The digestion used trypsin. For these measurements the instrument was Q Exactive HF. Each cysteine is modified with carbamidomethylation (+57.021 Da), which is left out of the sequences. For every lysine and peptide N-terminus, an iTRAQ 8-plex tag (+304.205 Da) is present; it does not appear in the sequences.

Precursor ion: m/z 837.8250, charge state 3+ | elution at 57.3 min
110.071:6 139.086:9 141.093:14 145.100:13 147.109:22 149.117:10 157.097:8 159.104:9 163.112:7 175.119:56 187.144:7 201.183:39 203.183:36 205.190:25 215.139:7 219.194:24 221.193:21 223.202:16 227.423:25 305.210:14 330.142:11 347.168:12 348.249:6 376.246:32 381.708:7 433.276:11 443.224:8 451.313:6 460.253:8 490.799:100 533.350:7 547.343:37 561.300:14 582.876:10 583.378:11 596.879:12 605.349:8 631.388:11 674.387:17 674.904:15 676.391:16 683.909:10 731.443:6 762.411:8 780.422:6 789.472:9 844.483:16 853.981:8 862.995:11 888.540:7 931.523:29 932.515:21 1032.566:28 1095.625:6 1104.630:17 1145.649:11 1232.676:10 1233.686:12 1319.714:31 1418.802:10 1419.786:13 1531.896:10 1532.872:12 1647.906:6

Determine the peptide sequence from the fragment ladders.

Precursor m/z 837.8250 at 3+ works out to 2510.453 Da neutral mass.

Reading the y ions from the C-terminus, with water plus a proton (19.018) as the start:
y1 175.119: +156.101 = R
y3 347.168: +172.049 = a gap consistent with D + G
y4 460.253: +113.085 = L/I
y5 561.300: +101.047 = T
y6 674.387: +113.087 = L/I
y8 844.483: +170.096 = a gap consistent with A + V, or G + L/I
y9 931.523: +87.040 = S
y10 1032.566: +101.043 = T
y11 1145.649: +113.083 = L/I
y12 1232.676: +87.027 = S
y13 1319.714: +87.038 = S
y14 1418.802: +99.088 = V
y15 1531.896: +113.094 = L/I
The last y ion falls 979.56 short of MH+, which corresponds to a stretch of undetermined residues

b-ion ladder, read starting at the N-terminus, from a single proton (1.007):
b1 376.246: +375.239 = A with the terminal +304.21
b2 433.276: +57.030 = G

Across the two ladders, b 433.276 to the complement of y 1531.896: 547.30 = a stretch of undetermined residues

These steps get as far as AG<gap 547.30>LVSSLTS<gap 170.096>LTL<gap 172.049>R, leaving the gaps open. L is written for L/I.

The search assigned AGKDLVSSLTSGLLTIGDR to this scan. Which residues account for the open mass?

- K(+304.21)D: calculated 547.327, observed 547.30
- GL: calculated 170.106, observed 170.096
- GD: calculated 172.048, observed 172.049
The peptide's calculated mass is 2510.453 Da.

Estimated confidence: 0.99
Peaks accounted for: {"175.119": "y1 +R", "347.168": "y3 +GD", "460.253": "y4 +I", "561.300": "y5 +T", "674.387": "y6 +L", "844.483": "y8 +GL", "931.523": "y9 +S", "1032.566": "y10 +T", "1145.649": "y11 +L", "1232.676": "y12 +S", "1319.714": "y13 +S", "1418.802": "y14 +V", "1531.896": "y15 +L", "376.246": "b1 +A", "433.276": "b2 +G", "490.799": "b4^2+ +KD", "547.343": "b5^2+ +L", "596.879": "b6^2+ +V", "683.909": "b8^2+ +SS", "862.995": "b12^2+", "330.142": "y3-17", "443.224": "y4-17", "631.388": "b7-18^2+", "674.904": "b8-18^2+", "731.443": "b9-18^2+", "348.249": "a1", "187.144": "int. LT-28", "215.139": "int. LT", "305.210": "tag ion", "1233.686": "y12 M+1"}